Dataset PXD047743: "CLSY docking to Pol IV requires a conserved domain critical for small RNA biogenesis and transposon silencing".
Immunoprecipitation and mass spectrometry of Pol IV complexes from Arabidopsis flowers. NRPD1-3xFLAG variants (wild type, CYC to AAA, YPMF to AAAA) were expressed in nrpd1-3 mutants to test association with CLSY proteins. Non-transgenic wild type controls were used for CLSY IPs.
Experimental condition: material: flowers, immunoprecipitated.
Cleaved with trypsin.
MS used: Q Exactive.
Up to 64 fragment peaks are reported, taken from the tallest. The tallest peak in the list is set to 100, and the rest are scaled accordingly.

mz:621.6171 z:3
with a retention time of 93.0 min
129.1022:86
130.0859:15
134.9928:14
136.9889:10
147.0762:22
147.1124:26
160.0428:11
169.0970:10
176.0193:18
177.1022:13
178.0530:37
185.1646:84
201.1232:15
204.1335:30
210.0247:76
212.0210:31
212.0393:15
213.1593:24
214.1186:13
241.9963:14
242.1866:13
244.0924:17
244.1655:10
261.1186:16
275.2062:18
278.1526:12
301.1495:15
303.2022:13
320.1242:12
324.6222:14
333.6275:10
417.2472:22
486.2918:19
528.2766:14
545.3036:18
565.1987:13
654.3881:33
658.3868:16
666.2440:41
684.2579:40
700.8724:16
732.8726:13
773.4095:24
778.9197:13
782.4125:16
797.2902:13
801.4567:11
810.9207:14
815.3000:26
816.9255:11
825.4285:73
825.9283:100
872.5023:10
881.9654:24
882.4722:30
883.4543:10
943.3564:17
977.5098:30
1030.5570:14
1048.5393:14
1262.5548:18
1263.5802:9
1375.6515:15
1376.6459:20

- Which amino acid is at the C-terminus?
  It is lysine (K).

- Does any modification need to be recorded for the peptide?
  Yes. To report: deamidation on N4.

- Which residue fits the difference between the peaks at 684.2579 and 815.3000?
  Between the peaks lies a gap of 131.0421, matching methionine (M), for which the residue mass is 131.0405.

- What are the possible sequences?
  HGEN[Deamidated]GSTMAGFDIQNVGK (good)

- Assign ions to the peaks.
  129.1022 [y1-H2O+] | 130.0859 [y1-NH3+] | 147.1124 [y1+] | 204.1335 [y2+] | 303.2022 [y3+] | 320.1242 [internal-STM] | 333.6275 [b7-H2O++] | 417.2472 [y4+] | 528.2766 [y5-NH3+] | 545.3036 [y5+] | 565.1987 [b6-H2O+] | 658.3868 [y6+] | 666.2440 [b7-H2O+] | 684.2579 [b7+] | 773.4095 [y7+] | 797.2902 [b8-H2O+] | 815.3000 [b8+] | 943.3564 [b10+] | 977.5098 [y9+] | 1048.5393 [y10+]

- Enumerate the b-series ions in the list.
  b7, b8 and b10.